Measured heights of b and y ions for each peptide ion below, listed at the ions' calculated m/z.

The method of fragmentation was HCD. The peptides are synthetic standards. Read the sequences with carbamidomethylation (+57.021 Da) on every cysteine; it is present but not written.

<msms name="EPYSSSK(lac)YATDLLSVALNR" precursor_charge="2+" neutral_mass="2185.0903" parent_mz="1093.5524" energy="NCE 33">
<mzs>175.119 227.103 289.162 402.246 473.283 572.352 659.383 772.468 885.552 1000.579 1101.626 1172.663 1335.727 1535.843 1622.875</mzs>
<intensities>100 9 11 8 31 8 33 18 27 19 31 63 49 14 16</intensities>
<annotation>"y1" "b2" "y2" "y3" "y4" "y5" "y6" "y7" "y8" "y9" "y10" "y11" "y12" "y13" "y14"</annotation>
</msms>

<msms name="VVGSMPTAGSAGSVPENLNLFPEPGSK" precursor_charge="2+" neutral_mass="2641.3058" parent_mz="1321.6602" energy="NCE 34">
<mzs>147.113 199.144 234.145 256.166 291.166 343.198 388.219 571.291 614.314 743.376 761.383 874.467 988.510 1215.637 1441.732 1540.801</mzs>
<intensities>3 10 4 4 4 11 100 2 51 3 24 5 5 4 23 3</intensities>
<annotation>"y1" "b2" "y2" "b3" "y3" "b4" "y4" "b6" "y6" "b8" "y7" "y8" "y9" "y11" "y13" "y14"</annotation>
</msms>

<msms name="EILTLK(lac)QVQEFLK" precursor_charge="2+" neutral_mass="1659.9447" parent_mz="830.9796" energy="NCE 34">
<mzs>147.113 243.134 260.197 356.218 407.265 457.266 536.308 546.308 563.329 570.350 602.850 664.366 763.435 770.466 891.493 1091.609 1204.694 1305.741 1418.825</mzs>
<intensities>37 86 16 17 26 20 25 13 4 4 4 36 46 4 65 100 46 67 23</intensities>
<annotation>"y1" "b2" "y2" "b3" "y3" "b4" "y4" "y8^2+" "b9^2+" "b5" "y9^2+" "y5" "y6" "b6" "y7" "y8" "y9" "y10" "y11"</annotation>
</msms>

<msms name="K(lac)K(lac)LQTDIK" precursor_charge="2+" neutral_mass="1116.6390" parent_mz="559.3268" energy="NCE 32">
<mzs>147.113 260.197 321.695 375.224 401.239 429.732 476.271 514.324 604.330 642.382 717.414 858.457 917.530 971.541</mzs>
<intensities>100 66 5 15 62 5 32 28 17 10 67 32 19 1</intensities>
<annotation>"y1" "y2" "b4^2+" "y3" "b2" "b6^2+" "y4" "b3" "y5" "b4" "y6" "b6" "y7" "b7"</annotation>
</msms>

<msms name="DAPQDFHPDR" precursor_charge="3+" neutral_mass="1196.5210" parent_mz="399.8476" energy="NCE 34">
<mzs>175.119 187.071 194.103 262.632 290.146 336.167 387.199 393.680 457.709 506.236 524.258 671.326 786.353 914.411</mzs>
<intensities>69 12 8 13 9 5 100 4 4 4 18 31 26 13</intensities>
<annotation>"y1" "b2" "y3^2+" "y4^2+" "y2" "y5^2+" "y3" "y6^2+" "y7^2+" "y8^2+" "y4" "y5" "y6" "y7"</annotation>
</msms>

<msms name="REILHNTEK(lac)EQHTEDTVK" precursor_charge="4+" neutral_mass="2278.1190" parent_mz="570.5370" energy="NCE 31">
<mzs>147.113 246.181 255.145 286.151 296.153 325.193 347.229 382.214 399.235 415.206 432.738 479.235 484.248 497.259 512.319 529.934 543.757 544.257 589.943 591.298 597.317 606.631 643.815 644.973 649.378 661.839 678.656 692.346 708.336 708.347 725.868 758.860 794.397 815.881 829.405 844.921 864.469 884.411 966.956 1017.480 1086.506 1322.670</mzs>
<intensities>100 12 1 7 4 45 16 43 14 9 19 7 50 8 63 6 7 11 7 16 3 3 12 42 18 19 8 19 4 4 3 30 8 16 20 2 3 6 2 4 5 5</intensities>
<annotation>"y1" "y2" "b6^3+" "b2" "y5^2+" "b5^2+" "y3" "b6^2+" "b3" "y7^2+" "b7^2+" "y8^2+" "b11^3+" "b8^2+" "b4" "b12^3+" "y9^2+" "y13^3+" "y14^3+" "y5" "b9^2+" "b14^3+" "y10^2+" "b15^3+" "b5" "b10^2+" "b16^3+" "y6" "y11^2+" "y17^3+" "b11^2+" "y12^2+" "b12^2+" "y13^2+" "y7" "b13^2+" "b7" "y14^2+" "b15^2+" "b16^2+" "y9" "b10"</annotation>
</msms>

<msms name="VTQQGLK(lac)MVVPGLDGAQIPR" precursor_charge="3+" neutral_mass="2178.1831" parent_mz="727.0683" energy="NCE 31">
<mzs>175.119 272.172 329.182 385.256 414.235 457.241 479.755 512.283 529.289 561.817 627.346 627.350 641.373 756.400 776.929 827.462 861.982 869.484 926.505 958.503 1023.558 1040.565 1057.571 1122.627 1156.639</mzs>
<intensities>8 17 1 3 17 5 3 34 2 7 10 10 26 29 1 18 2 5 16 16 100 3 4 6 1</intensities>
<annotation>"y1" "y2" "b3" "y3" "b7^2+" "b4" "b8^2+" "y10^2+" "b9^2+" "y11^2+" "b6" "b11^2+" "y6" "y7" "y14^2+" "b7" "y16^2+" "y8" "y9" "b8" "y10" "y19^2+" "b9" "y11" "b10"</annotation>
</msms>

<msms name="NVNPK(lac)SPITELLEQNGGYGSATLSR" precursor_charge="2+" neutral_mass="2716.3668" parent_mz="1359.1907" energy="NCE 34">
<mzs>175.119 214.119 262.151 328.162 425.214 476.283 625.330 691.373 712.362 854.437 968.480 1082.522 1210.581 1339.624 1452.708 1565.792 1694.834 1795.882</mzs>
<intensities>38 100 35 45 16 26 22 63 26 24 60 85 90 68 53 56 35 43</intensities>
<annotation>"y1" "b2" "y2" "b3" "b4" "y4" "b5" "y7" "b6" "y8" "y10" "y11" "y12" "y13" "y14" "y15" "y16" "y17"</annotation>
</msms>